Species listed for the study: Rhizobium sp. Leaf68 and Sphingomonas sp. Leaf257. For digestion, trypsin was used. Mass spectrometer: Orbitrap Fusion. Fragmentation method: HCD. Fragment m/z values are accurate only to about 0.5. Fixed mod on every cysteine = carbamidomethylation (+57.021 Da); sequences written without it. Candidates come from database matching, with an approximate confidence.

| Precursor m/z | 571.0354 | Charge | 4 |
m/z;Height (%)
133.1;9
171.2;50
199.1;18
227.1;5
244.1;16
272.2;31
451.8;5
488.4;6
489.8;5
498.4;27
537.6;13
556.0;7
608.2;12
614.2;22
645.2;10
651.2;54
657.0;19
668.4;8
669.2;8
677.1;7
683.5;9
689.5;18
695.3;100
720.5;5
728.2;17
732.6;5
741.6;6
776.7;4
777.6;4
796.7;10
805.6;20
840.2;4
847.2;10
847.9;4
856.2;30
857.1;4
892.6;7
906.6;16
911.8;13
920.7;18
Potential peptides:
- VVDQETGAELEDNRPAREPR	99%
Precursor mass error: +1.3 ppm
Matched intensity: 61%
Cleavages seen: 11 of 19
Source protein: Polyribonucleotide nucleotidyltransferase (pnp, A0A147J6L8)
Location: 690-709
Precursor neutral mass: 2280.112 Da
Residues the ladder does not order: G7-A8, L10-E11, N13-E18, P19-R20
Matched peaks:
a2	171.2
b2	199.1
y2	272.2
y11+++	451.8
y8++	498.4
y14+++	537.6
y9++	556.0
y16+++	614.2
y17+++	657.0
y11++	677.1
y18+++	695.3
y19+++	728.2
y12++	741.6
y14++	805.6
y15++	856.2
y16++	920.7